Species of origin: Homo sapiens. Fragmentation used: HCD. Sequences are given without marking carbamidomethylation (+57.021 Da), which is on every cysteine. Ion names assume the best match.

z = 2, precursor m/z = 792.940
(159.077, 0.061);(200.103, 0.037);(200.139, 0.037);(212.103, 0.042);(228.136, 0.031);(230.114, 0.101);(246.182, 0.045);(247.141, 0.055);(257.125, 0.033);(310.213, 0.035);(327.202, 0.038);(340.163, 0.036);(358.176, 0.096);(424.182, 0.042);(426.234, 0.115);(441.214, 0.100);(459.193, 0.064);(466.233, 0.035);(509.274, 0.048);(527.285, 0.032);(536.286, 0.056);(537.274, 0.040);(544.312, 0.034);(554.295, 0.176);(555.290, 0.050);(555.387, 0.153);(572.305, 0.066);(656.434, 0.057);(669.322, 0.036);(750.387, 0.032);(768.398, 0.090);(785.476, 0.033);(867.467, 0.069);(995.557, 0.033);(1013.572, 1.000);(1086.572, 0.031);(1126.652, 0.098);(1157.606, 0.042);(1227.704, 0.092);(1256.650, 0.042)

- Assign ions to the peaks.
  246.182 is y2 +VK | 555.387 is y5 +PLV | 656.434 is y6 +T | 785.476 is y7 +E | 1013.572 is y9 +PM | 1126.652 is y10 +L | 1227.704 is y11 +T | 159.077 is b2 +TG | 230.114 is b3 +A | 358.176 is b4 +Q | 572.305 is b6 +TL | 995.557 is y9-H2O | 212.103 is b3-H2O | 340.163 is b4-H2O | 441.214 is b5-H2O | 554.295 is b6-H2O | 544.312 is a6 | 200.103 is int. AQ | 257.125 is int. GAQ | 310.213 is int. PLV | 459.193 is int. PMET

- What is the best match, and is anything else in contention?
  TGAQTLPMETPLVVK
P(correct): 0.99

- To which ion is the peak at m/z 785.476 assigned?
  The ion at m/z 785.476 is y7, corresponding to the last 7 residues (ETPLVVK), charge 1+.